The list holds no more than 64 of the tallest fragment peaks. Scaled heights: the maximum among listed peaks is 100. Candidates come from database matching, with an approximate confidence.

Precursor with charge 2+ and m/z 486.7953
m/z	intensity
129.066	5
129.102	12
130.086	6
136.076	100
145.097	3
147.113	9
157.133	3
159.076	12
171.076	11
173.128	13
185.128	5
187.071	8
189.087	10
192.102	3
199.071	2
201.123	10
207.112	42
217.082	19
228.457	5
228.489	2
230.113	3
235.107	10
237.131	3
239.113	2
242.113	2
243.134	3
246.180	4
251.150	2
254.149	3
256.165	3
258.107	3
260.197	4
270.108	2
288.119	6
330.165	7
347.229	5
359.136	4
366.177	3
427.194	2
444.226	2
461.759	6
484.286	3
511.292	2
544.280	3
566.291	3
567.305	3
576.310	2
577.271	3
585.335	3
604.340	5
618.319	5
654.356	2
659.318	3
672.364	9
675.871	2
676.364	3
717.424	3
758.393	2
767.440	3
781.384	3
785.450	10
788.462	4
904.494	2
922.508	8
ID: LAALSASLAR
Probability correct: 0.90
Next best: none in contention
Mods: none
Calculated mass: 971.5764 Da
Bond coverage: 3 of 9
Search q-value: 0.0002
Measured neutral mass: 971.576 Da
Order not shown by the fragments: L1-A2, S5-R10
What each peak is: y6 (604.340) | y7 (717.424) | y8 (788.462) | b2 (185.128) | b3 (256.165) | a2 (157.133)

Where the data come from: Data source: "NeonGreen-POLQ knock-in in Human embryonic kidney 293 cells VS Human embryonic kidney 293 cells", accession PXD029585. The sample comes from Homo sapiens. Experimental condition: strain: HEK-293T; material: nuclear extract; extract: mNeonGreen-Trap immunoprecipitation. Digestion protease: trypsin. The mass spectrometer used was Orbitrap Exploris 480, with HCD as the fragmentation method.